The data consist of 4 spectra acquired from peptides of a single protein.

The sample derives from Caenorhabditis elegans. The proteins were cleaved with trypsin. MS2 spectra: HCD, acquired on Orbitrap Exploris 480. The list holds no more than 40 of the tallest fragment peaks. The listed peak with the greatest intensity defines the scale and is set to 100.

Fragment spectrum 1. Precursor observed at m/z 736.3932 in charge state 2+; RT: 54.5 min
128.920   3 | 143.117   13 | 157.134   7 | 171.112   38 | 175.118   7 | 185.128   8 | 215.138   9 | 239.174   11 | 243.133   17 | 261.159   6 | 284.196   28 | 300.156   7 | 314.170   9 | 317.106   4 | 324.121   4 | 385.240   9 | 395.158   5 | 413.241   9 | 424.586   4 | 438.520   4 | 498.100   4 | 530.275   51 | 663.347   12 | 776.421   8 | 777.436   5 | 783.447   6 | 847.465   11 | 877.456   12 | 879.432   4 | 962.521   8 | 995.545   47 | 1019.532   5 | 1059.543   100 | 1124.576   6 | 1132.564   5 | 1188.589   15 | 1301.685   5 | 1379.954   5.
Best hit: VAIEPDALEM[+15.9949]VLR
How sure: 0.99
What each peak is: 175.118 [y1] | 663.347 [y5] | 776.421 [y6] | 847.465 [y7] | 1059.543 [y9] | 530.275 [y9++] | 1188.589 [y10] | 1301.685 [y11] | 171.112 [b2] | 284.196 [b3] | 413.241 [b4] | 995.545 [y9-CH4SO] | 143.117 [a2] | 385.240 [a4] | 157.134 [internal-AI-CO] | 185.128 [internal-AI] | 215.138 [internal-IE-CO] | 243.133 [internal-IE] | 300.156 [internal-DAL] | 314.170 [internal-AIE]

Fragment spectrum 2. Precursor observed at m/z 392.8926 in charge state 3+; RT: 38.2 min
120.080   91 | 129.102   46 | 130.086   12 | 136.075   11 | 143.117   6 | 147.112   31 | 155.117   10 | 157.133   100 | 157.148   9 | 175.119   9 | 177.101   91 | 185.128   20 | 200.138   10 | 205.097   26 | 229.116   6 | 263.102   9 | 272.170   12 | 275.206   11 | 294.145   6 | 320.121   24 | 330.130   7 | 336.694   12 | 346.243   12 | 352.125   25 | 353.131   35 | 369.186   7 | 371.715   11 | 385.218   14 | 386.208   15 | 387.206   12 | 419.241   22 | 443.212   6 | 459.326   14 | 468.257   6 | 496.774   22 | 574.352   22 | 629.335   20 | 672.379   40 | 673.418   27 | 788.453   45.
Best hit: ALGFDVDLAKK
How sure: 0.99
What each peak is: 147.112 [y1] | 275.206 [y2] | 346.243 [y3] | 459.326 [y4] | 574.352 [y5] | 673.418 [y6] | 788.453 [y7] | 468.257 [y8++] | 496.774 [y9++] | 185.128 [b2] | 129.102 [y1-H2O] | 130.086 [y1-NH3] | 386.208 [y7-NH3++] | 157.133 [a2] | 177.101 [internal-GF-CO] | 200.138 [internal-AK] | 205.097 [internal-GF] | 229.116 [internal-DL] | 263.102 [internal-FD] | 320.121 [internal-GFD] | 330.130 [internal-DVD] | 443.212 [internal-DVDL] | 120.080 [immonium F]

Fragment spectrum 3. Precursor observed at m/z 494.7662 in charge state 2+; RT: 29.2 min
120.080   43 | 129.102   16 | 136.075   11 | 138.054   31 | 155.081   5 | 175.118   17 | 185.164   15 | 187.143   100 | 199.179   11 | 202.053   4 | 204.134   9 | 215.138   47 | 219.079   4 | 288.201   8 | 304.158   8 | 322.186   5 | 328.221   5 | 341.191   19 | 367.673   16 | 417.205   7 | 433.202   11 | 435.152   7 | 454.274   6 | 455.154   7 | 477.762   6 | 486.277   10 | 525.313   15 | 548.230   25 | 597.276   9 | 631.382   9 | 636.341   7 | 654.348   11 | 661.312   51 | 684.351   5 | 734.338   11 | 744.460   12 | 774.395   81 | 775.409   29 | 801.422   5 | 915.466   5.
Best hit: TLIIDEER
How sure: 0.90
What each peak is: 175.118 [y1] | 304.158 [y2] | 433.202 [y3] | 548.230 [y4] | 661.312 [y5] | 774.395 [y6] | 215.138 [b2] | 328.221 [b3] | 187.143 [a2]

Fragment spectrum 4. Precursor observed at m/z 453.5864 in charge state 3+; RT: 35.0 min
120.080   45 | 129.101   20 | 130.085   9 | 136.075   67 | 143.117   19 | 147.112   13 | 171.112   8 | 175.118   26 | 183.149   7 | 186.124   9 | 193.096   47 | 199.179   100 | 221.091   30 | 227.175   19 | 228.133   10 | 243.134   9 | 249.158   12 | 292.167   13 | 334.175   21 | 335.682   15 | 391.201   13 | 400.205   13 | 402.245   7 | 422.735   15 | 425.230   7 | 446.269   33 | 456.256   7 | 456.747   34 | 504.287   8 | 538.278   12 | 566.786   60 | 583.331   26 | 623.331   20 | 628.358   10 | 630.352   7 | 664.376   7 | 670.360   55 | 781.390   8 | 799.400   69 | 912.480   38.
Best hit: LLGYLESHGTIR
How sure: 0.99
What each peak is: 175.118 [y1] | 446.269 [y4] | 583.331 [y5] | 292.167 [y5++] | 670.360 [y6] | 335.682 [y6++] | 799.400 [y7] | 400.205 [y7++] | 912.480 [y8] | 456.747 [y8++] | 538.278 [y9++] | 566.786 [y10++] | 623.331 [y11++] | 227.175 [b2] | 186.124 [y3-H2O++] | 781.390 [y7-H2O] | 391.201 [y7-H2O++] | 199.179 [a2] | 143.117 [internal-LG-CO] | 171.112 [internal-LG] | 193.096 [internal-GY-CO] | 221.091 [internal-GY] | 243.134 [internal-LE] | 334.175 [internal-LGY] | 136.075 [immonium Y]

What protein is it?
Vacuolar protein sorting-associated protein 18 homolog (vps-18, Q23194).

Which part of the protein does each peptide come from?
VAIEPDALEMVLR (430-442), LLGYLESHGTIR (707-718), ALGFDVDLAKK (758-768), TLIIDEER (950-957).

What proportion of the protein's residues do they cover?
Covered residues: 44/1026 (4%).